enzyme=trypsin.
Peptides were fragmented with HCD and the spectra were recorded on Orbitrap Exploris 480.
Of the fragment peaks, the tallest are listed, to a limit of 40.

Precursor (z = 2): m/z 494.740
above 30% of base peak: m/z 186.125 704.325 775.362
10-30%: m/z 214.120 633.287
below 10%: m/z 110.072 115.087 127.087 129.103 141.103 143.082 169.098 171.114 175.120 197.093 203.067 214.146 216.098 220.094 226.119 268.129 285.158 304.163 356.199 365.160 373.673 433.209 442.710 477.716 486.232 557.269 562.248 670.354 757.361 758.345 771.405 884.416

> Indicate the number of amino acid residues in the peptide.
9 residues.

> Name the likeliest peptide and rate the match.
1) NVAAAEEER: 0.99

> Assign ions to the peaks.
115.087,int. AA-CO
143.082,int. AA
171.114,int. VA
175.120,y(1)
186.125,a(2)
197.093,b(2)-NH3
214.120,b(2)
268.129,b(3)-NH3
285.158,b(3)
304.163,y(2)
356.199,b(4)
433.209,y(3)
486.232,precursor-NH3^2
562.248,y(4)
633.287,y(5)
704.325,y(6)
775.362,y(7)

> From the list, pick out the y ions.
y1, y2, y3, y4, y5, y6 and y7.

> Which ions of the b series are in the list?
b2, b3 and b4.

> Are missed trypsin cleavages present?
None.

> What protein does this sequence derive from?
ATP synthase subunit b (atpF, A0A1M6HP03, Desulfofundulus thermosubterraneus), residues 46 to 54.